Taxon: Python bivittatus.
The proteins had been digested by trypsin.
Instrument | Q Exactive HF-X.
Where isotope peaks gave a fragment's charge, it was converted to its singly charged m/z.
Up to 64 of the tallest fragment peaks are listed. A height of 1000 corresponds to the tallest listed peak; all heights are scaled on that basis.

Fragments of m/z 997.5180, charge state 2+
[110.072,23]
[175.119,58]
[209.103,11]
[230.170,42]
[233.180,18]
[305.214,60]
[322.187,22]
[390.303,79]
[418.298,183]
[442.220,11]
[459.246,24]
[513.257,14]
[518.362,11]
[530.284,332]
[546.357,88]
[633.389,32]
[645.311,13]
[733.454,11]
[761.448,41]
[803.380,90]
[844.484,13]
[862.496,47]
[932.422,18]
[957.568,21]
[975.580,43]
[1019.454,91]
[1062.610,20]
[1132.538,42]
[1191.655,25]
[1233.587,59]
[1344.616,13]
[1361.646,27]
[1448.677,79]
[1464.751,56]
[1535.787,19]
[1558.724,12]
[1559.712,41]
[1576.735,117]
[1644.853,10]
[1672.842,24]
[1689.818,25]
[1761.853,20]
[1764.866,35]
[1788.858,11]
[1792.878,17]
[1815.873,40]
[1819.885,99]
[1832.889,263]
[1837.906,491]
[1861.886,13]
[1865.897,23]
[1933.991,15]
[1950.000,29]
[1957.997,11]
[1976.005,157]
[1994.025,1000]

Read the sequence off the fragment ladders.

The neutral mass is 1993.021 Da for the 2+ precursor at m/z 997.5180.

Reading from the C-terminal end, the y series starts at water plus a proton (19.018):
y1 175.119: +156.101 = R
y2 322.187: +147.068 = F
y3 459.246: +137.059 = H
y4 530.284: +71.038 = A
y5 645.311: +115.027 = D
y7 803.380: +158.069 = possibly A + S, or G + T (order not shown)
y8 932.422: +129.042 = E
y9 1019.454: +87.032 = S
y10 1132.538: +113.084 = L/I
y11 1233.587: +101.049 = T
y12 1361.646: +128.059 = Q
y13 1448.677: +87.031 = S
y14 1576.735: +128.058 = Q
From the last y ion to the intact peptide (MH+): 417.29 = L/I with the terminal +304.21

b ions: N-terminus first, starting mass one proton (1.007):
b1 418.298: +417.291 = L/I with the terminal +304.21
b2 546.357: +128.059 = Q
b3 633.389: +87.032 = S
b4 761.448: +128.059 = Q
b5 862.496: +101.048 = T
b6 975.580: +113.084 = L/I
b7 1062.610: +87.030 = S
b8 1191.655: +129.045 = E
b? 1464.751: +273.096 = possibly C(+57.02) + L/I, or S + W (order not shown)
b? 1535.787: +71.036 = A
b? 1672.842: +137.055 = H
Final b -> MH+ less water: 303.18 = possibly F + R (order not shown)

What the steps support is [+304.2071]-LQSQTLSE<gap 158.069>DAHFR; they leave the rest open. L is written for L/I.

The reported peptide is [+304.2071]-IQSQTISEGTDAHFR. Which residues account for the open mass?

- GT: calculated 158.069, observed 158.069
Peptide mass: 1993.019 Da (calculated).

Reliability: 0.99
Fragment assignments: 110.072 imm. H, 175.119 y(1), 209.103 int AH, 305.214 intact tag, 322.187 y(2), 390.303 a(1), 418.298 b(1), 442.220 y(3)-NH3, 459.246 y(3), 513.257 y(4)-NH3, 518.362 a(2), 530.284 y(4), 546.357 b(2), 633.389 b(3), 645.311 y(5), 733.454 a(4), 761.448 b(4), 803.380 y(7), 844.484 b(5)-H2O, 862.496 b(5), 932.422 y(8), 957.568 b(6)-H2O, 975.580 b(6), 1019.454 y(9), 1062.610 b(7), 1132.538 y(10), 1191.655 b(8), 1233.587 y(11), 1344.616 y(12)-NH3, 1361.646 y(12), 1448.677 y(13), 1464.751 b(11), 1535.787 b(12), 1558.724 y(14)-H2O, 1559.712 y(14)-NH3, 1576.735 y(14), 1644.853 a(13), 1672.842 b(13), 1994.025 parent